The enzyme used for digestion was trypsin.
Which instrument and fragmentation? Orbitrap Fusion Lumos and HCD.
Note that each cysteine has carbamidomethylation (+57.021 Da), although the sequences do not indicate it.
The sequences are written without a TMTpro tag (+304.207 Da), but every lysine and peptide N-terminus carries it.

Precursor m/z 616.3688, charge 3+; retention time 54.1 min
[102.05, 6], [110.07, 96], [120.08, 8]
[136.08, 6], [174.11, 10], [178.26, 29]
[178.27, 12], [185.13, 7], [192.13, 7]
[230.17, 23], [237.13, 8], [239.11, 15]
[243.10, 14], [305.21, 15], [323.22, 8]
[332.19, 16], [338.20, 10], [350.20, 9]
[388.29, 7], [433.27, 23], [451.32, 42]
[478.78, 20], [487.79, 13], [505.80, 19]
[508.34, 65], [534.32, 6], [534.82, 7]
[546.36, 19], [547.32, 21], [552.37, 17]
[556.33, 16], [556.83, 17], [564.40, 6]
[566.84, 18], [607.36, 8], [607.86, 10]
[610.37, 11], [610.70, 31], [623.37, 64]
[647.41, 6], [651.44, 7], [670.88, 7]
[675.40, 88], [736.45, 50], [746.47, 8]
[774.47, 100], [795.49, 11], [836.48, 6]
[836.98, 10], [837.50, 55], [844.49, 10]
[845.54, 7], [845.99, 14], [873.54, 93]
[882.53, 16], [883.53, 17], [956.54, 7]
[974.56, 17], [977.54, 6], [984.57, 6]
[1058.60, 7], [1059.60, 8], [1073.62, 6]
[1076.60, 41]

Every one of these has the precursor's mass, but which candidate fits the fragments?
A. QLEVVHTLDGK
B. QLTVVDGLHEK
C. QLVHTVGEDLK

Selected: A, QLEVVHTLDGK. Matched b and y fragment ions: 15 for A, 6 for B and 5 for C.

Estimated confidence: 99%
Fragment assignments: b4 at 774.47, imm. H at 110.07, b5 at 873.54, b3 at 675.40, y2 at 508.34, y3 at 623.37, y5 at 837.50, y4 at 736.45, y1 at 451.32, b1 at 433.27, b7-H2O²⁺ at 547.32, y6-H2O²⁺ at 478.78, b2 at 546.36, b6²⁺ at 505.80, b7²⁺ M+1 at 556.83, y6 at 974.56, b7²⁺ at 556.33, internal HT at 239.11, cleaved tag at 305.21, y6²⁺ at 487.79, prec-H2O³⁺ at 610.37, a4 at 746.47, internal VH at 237.13, y6-H2O at 956.54, a5 at 845.54, y7 at 1073.62, a3 at 647.41, imm. E at 102.05